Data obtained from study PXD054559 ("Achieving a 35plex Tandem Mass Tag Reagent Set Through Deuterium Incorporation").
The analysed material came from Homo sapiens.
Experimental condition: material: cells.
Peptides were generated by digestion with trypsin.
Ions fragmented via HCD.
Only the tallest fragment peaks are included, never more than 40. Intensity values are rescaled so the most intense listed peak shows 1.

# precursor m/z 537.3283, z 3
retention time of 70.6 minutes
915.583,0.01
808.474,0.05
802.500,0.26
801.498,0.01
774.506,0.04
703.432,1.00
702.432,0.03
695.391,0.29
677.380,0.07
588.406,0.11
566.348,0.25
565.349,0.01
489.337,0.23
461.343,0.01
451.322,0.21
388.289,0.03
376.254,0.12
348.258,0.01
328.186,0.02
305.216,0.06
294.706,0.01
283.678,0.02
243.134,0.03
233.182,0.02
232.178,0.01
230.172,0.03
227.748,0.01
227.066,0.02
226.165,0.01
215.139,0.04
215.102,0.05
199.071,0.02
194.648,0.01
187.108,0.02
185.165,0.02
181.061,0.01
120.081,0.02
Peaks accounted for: 451.322 y1 +K(+304.21), 226.165 y1++, 566.348 y2 +D, 283.678 y2++, 695.391 y3 +E, 808.474 y4 +L, 376.254 b1 +(+304.21)-A, 489.337 b2 +L, 588.406 b3 +V, 703.432 b4 +D, 802.500 b5 +V, 915.583 b6 +L, 677.380 y3-H2O, 348.258 a1, 461.343 a2, 774.506 a5, 187.108 VD-CO internal, 215.102 VD internal, 215.139 LE-CO internal, 243.134 LE internal, 328.186 LVD internal, 305.216 intact tag
Best match: (+304.21)-ALVDVLEDK(+304.21), toss-up, 50%; or (+304.21)-ALVDVIEDK(+304.21), toss-up, 50%
The I/L forms fit the peaks equally well.
Observed mass: 1608.963 Da